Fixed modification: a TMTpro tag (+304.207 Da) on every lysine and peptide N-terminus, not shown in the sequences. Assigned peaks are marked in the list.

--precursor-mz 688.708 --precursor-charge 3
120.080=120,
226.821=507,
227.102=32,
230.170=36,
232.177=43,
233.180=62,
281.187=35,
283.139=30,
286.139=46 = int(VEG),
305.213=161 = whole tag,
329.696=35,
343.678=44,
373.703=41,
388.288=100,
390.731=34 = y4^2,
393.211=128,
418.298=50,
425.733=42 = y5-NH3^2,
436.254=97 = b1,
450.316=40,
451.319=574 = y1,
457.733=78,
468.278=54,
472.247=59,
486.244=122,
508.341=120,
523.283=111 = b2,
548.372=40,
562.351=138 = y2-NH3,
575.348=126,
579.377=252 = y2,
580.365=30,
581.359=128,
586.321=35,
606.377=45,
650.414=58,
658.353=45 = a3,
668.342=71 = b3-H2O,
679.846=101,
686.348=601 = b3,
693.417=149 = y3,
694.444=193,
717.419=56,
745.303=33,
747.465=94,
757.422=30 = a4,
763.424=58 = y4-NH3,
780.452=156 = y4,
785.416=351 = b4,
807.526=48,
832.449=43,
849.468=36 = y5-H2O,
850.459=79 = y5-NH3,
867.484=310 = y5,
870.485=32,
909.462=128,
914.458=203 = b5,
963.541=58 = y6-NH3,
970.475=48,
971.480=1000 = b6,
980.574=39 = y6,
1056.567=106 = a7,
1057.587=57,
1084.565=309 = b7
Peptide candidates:
  MSYVEGLLSSNQK	90%
PTMs: only the fixed ones
Theoretical neutral mass: 2063.1218 Da
Matched intensity: 63%
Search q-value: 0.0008
Observed mass: 2063.102 Da
Order taken from the database: none

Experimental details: Proteolysis: trypsin. Instrument | Orbitrap Fusion Lumos.